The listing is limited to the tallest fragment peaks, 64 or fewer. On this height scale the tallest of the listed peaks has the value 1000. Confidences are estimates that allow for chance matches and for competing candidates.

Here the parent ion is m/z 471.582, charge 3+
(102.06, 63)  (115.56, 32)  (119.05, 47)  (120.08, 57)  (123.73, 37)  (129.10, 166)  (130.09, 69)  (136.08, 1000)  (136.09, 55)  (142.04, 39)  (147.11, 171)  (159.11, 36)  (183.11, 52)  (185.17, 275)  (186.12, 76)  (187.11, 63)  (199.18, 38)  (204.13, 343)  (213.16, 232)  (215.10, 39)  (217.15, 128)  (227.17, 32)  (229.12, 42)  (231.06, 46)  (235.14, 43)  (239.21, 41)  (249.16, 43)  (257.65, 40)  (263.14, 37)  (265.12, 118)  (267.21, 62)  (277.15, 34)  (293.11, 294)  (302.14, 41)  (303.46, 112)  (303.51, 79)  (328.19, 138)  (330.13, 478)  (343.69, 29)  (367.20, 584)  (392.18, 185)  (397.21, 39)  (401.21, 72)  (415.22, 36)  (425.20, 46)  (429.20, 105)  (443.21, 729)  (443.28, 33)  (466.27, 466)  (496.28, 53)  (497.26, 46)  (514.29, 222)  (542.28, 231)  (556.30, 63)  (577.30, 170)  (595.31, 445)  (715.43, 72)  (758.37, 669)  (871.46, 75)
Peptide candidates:
1. LVDDVIYEVYGK (99%)
Mods: none | Elemental formula: C66H101N13O21 | Calculated monoisotopic mass: 1411.7235 Da | Bond coverage: 10 of 11 | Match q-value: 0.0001 | Neutral mass: 1411.724 Da
Fragment assignments: imm. Y 136.08, b4 443.21, y6 758.37, y3 367.20, int VDD 330.13, y4 466.27, y5 595.31, y2 204.13, int YE 293.11, a2 185.17, b2 213.16, b5 542.28, a5 514.29, int YEV 392.18, y1 147.11, y5-H2O 577.30, y1-H2O 129.10, b3 328.19, int YE-CO 265.12, int VDDV 429.20, y2-H2O 186.12, y7 871.46, y1-NH3 130.09, imm. E 102.06, y2-NH3 187.11, int DD 231.06, b4-H2O 425.20, int IY-CO 249.16, int VY-CO 235.14, int EV 229.12, int VD 215.10, int VY 263.14, int IY 277.15

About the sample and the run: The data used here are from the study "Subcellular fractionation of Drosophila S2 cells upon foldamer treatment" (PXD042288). Organism(s): Drosophila melanogaster. Recorded for this sample: material: cultured cells; medium: Schneider's Drosophila medium; time: 48 h. Proteins were cut into peptides with trypsin. Run on Q Exactive HF, fragmented with HCD.